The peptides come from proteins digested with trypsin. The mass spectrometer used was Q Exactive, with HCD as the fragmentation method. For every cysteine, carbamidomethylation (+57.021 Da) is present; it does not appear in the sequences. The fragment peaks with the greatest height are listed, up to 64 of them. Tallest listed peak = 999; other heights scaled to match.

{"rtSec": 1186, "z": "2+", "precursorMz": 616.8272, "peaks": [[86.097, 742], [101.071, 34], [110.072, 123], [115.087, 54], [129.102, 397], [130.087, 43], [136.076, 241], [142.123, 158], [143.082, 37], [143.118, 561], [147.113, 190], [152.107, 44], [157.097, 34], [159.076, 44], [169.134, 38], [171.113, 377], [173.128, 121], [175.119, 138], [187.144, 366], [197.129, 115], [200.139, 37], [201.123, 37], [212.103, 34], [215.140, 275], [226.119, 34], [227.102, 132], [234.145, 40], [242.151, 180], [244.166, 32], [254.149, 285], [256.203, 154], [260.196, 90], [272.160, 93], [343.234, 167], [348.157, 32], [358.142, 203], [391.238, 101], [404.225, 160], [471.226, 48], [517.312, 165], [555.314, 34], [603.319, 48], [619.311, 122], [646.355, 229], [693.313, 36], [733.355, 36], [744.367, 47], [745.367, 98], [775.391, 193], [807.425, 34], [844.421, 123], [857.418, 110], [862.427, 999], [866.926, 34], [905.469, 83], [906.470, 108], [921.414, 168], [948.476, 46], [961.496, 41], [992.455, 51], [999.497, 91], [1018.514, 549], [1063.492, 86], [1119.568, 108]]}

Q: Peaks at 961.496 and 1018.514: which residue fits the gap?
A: Gap: 57.018 | Match: glycine (G) | Residue mass: 57.021

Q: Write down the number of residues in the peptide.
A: It has 12 residues.

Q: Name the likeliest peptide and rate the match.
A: LTGVSEELGATR
Match confidence: 0.99

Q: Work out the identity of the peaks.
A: y8 at 862.427, immonium L/I at 86.097, y10 at 1018.514, internal GV-28 at 129.102, a2 at 187.144, b3-18 at 254.149, b2 at 215.140, y6 at 646.355, y7 at 775.391, y5 at 517.312, y4 at 404.225, y1 at 175.119, y8-18 at 844.421, b2-18 at 197.129, y11 at 1119.568, b3 at 272.160, internal TG at 159.076, y9 at 961.496, internal GV at 157.097, a3 at 244.166
Probable second peptide in the scan: AVAAGMNPM[+15.9949]DLK (2+), giving y1 at 147.113, b2 at 171.113, b3 at 242.151, y2 at 260.196, y5 at 619.311, y6 at 733.355, y8 at 921.414, y9 at 992.455, y10 at 1063.492